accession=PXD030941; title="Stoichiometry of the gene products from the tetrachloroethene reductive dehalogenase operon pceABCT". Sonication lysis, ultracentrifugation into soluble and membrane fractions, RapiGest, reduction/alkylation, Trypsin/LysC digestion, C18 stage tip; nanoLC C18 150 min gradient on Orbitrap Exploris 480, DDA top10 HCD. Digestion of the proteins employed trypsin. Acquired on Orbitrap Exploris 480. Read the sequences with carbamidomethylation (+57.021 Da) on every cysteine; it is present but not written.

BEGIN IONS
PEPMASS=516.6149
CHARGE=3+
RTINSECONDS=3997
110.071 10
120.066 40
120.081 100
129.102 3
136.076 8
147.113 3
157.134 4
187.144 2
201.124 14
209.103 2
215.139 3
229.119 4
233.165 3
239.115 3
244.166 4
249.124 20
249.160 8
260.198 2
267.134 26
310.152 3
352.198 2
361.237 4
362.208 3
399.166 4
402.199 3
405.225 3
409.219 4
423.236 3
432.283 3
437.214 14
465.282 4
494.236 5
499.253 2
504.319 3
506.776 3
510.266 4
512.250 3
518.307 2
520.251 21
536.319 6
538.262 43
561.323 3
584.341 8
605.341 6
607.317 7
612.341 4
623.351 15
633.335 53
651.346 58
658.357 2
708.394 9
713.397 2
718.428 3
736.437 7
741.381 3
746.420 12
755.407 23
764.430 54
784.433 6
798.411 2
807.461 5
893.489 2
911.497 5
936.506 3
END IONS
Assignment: TGKDPIEVFETALK
P(correct): 99%
Precursor mass error: -0.9 ppm | Observed mass: 1546.823 Da | Residues whose order the peaks leave open: T1-D4, T11-A12
Ions assigned:
- 120.081: immonium F
- 129.102: y1-H2O
- 147.113: y1
- 260.198: y2
- 402.199: b4
- 432.283: y4
- 499.253: b5
- 561.323: y5
- 584.341: a6
- 612.341: b6
- 708.394: y6
- 741.381: b7
- 807.461: y7
- 936.506: y8